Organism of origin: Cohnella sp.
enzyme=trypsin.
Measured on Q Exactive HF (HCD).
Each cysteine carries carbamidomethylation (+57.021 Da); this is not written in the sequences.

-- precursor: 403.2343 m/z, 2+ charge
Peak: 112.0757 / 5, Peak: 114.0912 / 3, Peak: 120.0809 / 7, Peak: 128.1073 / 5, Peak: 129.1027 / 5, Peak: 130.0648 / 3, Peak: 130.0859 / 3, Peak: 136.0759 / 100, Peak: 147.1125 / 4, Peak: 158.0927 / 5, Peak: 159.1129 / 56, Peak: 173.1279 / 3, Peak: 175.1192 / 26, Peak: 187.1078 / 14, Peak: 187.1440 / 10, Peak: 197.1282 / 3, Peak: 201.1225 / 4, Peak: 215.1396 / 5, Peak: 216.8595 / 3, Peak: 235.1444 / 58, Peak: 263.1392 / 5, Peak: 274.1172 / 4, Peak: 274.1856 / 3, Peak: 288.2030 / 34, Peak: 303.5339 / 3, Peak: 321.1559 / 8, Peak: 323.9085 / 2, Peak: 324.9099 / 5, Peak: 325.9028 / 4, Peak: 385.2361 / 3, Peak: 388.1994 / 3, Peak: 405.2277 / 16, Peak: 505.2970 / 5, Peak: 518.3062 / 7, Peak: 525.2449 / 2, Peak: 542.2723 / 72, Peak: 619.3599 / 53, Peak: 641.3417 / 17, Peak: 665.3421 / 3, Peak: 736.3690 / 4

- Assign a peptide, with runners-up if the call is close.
  SVTIMVR
Assignment confidence: 0.98

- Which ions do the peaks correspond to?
  175.12 y1, 274.19 y2, 405.23 y3, 619.36 y5, 187.11 b2, 158.09 y1-NH3, 388.20 y3-NH3, 159.11 a2

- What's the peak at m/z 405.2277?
  The m/z 405.2277 peak is y3, meaning the last 3 residues (MVR), charge 1+.

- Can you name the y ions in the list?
  y1, y2, y3 and y5.